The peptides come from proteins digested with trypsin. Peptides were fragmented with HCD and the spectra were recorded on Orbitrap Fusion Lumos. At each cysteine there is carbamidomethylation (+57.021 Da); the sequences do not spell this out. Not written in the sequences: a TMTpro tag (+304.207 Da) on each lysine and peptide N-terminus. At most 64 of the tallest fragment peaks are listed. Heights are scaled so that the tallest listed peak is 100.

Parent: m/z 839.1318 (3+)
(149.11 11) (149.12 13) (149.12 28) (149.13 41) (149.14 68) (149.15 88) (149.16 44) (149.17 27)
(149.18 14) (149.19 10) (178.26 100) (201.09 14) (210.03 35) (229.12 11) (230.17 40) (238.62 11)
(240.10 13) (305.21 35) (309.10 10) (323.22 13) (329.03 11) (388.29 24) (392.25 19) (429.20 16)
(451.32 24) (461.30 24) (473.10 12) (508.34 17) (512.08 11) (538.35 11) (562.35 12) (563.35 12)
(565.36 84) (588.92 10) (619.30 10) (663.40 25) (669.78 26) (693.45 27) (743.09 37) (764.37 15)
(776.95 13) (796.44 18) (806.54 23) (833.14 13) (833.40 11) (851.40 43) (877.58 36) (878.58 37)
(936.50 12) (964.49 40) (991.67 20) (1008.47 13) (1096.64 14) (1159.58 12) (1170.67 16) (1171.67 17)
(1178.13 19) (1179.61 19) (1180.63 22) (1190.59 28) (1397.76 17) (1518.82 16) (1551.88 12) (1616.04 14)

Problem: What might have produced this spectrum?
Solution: SENESLPEPKEESK
How sure: 99%

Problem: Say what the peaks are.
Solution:
851.40 → b5
964.49 → b6
305.21 → whole tag
1190.59 → b8
663.40 → y6 2+
451.32 → y1
392.25 → b1
796.44 → y4
764.37 → b4
1551.88 → y8
936.50 → a6
833.40 → b5-H2O
538.35 → y2

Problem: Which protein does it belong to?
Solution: MICOS complex subunit Mic27 (Apool, Q78IK4), residues 187 to 200.

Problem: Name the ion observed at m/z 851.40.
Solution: The m/z 851.40 peak is b5, meaning the first 5 residues (SENES), charge 1+.